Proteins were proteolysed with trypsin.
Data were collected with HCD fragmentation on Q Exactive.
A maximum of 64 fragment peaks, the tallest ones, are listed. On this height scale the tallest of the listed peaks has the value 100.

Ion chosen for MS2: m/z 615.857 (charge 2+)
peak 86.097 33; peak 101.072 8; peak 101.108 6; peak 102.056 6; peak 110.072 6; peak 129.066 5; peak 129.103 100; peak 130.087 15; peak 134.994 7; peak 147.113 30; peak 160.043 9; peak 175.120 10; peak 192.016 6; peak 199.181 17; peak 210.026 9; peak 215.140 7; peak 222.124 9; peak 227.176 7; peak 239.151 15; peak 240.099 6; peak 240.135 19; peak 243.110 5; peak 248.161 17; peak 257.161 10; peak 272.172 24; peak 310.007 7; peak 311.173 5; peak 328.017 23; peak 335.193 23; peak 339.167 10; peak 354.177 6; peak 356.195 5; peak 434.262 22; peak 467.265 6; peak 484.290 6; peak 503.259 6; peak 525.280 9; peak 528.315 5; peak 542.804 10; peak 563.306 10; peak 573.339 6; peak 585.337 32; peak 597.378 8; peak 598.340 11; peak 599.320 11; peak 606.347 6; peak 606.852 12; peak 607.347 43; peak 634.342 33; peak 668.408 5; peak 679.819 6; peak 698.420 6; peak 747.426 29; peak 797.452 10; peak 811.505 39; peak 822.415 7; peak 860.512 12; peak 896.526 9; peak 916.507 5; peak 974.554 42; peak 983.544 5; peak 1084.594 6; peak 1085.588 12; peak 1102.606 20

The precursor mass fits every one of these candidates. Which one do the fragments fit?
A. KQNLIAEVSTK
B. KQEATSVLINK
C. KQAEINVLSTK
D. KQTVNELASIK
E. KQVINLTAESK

(A)
Matched b and y ion counts: 18 for A, 6 for B, 10 for C, 6 for D and 6 for E.

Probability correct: 0.99
Ion assignments: y1-H2O at 129.103, prec-NH3²⁺ at 607.347, y9 at 974.554, y6 at 634.342, imm L/I at 86.097, y1 at 147.113, y7 at 747.426, y3 at 335.193, y4 at 434.262, y10 at 1102.606, b2-NH3 at 240.135, y2 at 248.161, internal-LI-CO at 199.181, b2-H2O at 239.151, y1-NH3 at 130.087, y10-NH3 at 1085.588, prec-H2O²⁺ at 606.852, y8 at 860.512, b7 at 797.452, b2 at 257.161, b10²⁺ at 542.804, y5 at 563.306, b8 at 896.526, b5 at 597.378, imm Q at 101.072, internal-LI at 227.176, b4 at 484.290, b3-NH3 at 354.177, a1 at 101.108, b4-NH3 at 467.265, imm E at 102.056, b10 at 1084.594, internal-QNL at 356.195, b6 at 668.408, internal-QN at 243.110